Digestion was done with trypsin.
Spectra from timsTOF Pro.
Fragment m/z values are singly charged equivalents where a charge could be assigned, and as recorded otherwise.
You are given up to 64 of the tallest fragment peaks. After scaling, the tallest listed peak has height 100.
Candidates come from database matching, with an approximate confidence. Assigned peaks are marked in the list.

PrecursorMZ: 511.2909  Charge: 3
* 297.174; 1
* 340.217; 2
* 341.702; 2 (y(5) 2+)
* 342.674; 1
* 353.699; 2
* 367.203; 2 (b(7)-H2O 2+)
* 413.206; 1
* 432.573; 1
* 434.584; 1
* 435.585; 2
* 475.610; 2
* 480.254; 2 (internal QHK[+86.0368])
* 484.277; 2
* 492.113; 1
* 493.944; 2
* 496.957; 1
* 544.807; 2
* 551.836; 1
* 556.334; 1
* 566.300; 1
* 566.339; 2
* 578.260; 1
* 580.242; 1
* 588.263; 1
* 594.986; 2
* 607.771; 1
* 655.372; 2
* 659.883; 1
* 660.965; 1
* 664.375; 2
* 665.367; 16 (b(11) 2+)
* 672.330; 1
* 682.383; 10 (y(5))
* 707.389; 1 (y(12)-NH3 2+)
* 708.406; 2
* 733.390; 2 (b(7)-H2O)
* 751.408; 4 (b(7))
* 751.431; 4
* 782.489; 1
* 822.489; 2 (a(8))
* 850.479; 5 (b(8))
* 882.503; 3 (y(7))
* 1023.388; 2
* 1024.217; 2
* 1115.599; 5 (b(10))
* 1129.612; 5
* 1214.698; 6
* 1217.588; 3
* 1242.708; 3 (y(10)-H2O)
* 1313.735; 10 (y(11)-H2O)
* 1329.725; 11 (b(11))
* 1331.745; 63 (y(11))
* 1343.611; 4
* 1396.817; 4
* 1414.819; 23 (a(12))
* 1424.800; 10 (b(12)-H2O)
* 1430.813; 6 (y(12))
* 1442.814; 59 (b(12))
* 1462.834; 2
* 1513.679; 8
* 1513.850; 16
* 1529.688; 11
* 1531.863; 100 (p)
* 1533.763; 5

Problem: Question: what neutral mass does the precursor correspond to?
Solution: Applying (m/z − 1.00728) × 3 yields 1530.851 Da.

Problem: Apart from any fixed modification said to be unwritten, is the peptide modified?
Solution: Yes. Present: hydroxyisobutyrylation on K11.

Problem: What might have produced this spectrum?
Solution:
- TVAHIQTVQHK[+86.0368]LA: 90%

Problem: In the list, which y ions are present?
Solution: y5, y7, y11 and y12.

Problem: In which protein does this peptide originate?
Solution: Long-chain specific acyl-CoA dehydrogenase, mitochondrial (Acadl, P51174), residues 323 to 335.

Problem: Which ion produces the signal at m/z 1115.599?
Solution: The peak at m/z 1115.599 is b(10): the first 10 residues (TVAHIQTVQH), charge 1+.